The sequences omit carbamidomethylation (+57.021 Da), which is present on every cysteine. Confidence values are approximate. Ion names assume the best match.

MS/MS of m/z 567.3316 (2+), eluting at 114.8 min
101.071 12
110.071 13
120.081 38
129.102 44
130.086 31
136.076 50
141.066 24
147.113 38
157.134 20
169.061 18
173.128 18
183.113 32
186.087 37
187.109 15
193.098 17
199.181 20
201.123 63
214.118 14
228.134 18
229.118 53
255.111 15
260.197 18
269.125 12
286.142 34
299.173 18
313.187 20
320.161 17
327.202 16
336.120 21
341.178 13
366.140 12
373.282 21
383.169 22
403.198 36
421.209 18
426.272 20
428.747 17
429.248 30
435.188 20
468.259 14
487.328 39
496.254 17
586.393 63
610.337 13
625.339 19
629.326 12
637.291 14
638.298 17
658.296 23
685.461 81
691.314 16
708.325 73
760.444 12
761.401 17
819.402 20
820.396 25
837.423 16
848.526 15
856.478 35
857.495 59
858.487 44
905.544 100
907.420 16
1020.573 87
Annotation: 129.10: y1-H2O+, 130.09: y1-NH3+, 136.08: imm. Y, 147.11: y1+, 201.12: a2+, 229.12: b2+, 260.20: y2+, 286.14: b3+, 313.19: internal-VVN, 320.16: internal-GYV, 327.20: internal-VNL, 336.12: internal-DGY, 373.28: y3+, 426.27: internal-VVNL, 435.19: internal-DGYV, 487.33: y4+, 586.39: y5+, 629.33: b6-H2O+, 685.46: y6+, 848.53: y7+, 905.54: y8+, 1020.57: y9+
Likeliest peptide: LDGYVVNLLK (almost certain, 99%)
Elemental formula: C53H88N12O15; Error: -0.5 ppm; Matched intensity: 48%; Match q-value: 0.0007; Protein: ATP synthase subunit 5, mitochondrial (ATP5, P09457); Protein's organism: Saccharomyces cerevisiae; Neutral mass: 1132.649 Da; Peptide ends: one end was not made by the enzyme; Residues the ladder does not order: none

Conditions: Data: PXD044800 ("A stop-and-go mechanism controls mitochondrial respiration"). The sample was obtained from Saccharomyces cerevisiae. Conditions of this sample: material: mitochondria. The sample was digested using trypsin. Note that the instrument was Orbitrap Exploris 480.